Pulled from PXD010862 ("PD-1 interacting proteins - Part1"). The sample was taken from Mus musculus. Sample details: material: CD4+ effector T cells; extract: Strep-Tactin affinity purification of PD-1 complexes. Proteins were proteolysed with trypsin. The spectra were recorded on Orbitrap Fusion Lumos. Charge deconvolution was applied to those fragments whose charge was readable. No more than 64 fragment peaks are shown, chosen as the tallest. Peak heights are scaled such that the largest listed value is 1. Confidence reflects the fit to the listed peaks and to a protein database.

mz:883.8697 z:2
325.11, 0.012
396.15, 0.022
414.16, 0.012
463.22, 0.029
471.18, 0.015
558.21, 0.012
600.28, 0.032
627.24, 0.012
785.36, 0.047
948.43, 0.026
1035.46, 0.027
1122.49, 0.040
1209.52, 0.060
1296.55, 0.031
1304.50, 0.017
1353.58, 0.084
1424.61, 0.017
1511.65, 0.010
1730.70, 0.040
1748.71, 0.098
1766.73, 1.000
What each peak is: 463.22: y5; 600.28: y6 +H; 785.36: y8 +GQ; 948.43: y9 +Y; 1035.46: y10 +S; 1122.49: y11 +S; 1209.52: y12 +S; 1296.55: y13 +S; 1353.58: y14 +G; 1424.61: y15 +A; 1511.65: y16 +S; 414.16: b5; 471.18: b6 +G; 558.21: b7 +S; 1304.50: b14; 325.11: b4-H2O; 396.15: b5-H2O; 627.24: b8-H2O; 1766.73: precursor
ID: [-17.0265]-QGSSAGSSSSYGQHGSGSR (confidence 0.99)
PTMs: cyclisation to pyroglutamate on the N-terminus
Molecular formula: C68H103N25O31
Share of listed intensity explained: 92%
Cleavages seen: 11 of 18
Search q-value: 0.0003
From protein: Hornerin (HRNR, Q86YZ3)
Protein positions: 507-525
Organism: Homo sapiens
Order not shown by the fragments: Q1-S3, G12-Q13, G15-R19